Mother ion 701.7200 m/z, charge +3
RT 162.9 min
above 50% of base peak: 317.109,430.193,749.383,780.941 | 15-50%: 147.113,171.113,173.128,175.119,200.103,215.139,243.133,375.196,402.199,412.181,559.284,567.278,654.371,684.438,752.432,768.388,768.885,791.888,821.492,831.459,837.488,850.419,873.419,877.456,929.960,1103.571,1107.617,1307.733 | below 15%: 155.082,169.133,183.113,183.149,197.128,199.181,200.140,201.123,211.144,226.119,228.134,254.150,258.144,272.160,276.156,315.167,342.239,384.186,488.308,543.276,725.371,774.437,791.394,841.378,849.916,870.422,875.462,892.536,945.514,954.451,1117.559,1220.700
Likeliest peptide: DSGGLIGPVSLSQAHPVLVEK
How sure: high, 99%
Mass error: +0.5 ppm; Bond coverage: 11 of 20; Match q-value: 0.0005
Fragment ions: 147.113 (y1); 276.156 (y2); 488.308 (y4); 821.492 (y7); 1107.617 (y10); 1220.700 (y11); 1307.733 (y12); 654.371 (y12 2+); 752.432 (y14 2+); 780.941 (y15 2+); 837.488 (y16 2+); 317.109 (b4); 430.193 (b5); 543.276 (b6); 258.144 (y2-H2O); 412.181 (b5-H2O); 402.199 (a5); 228.134 (internal GGL); 254.150 (internal GPV); 315.167 (internal SGGL)

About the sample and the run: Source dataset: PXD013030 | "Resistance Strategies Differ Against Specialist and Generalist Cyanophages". The proteins underwent trypsin digestion. Which instrument and fragmentation? Q Exactive and HCD.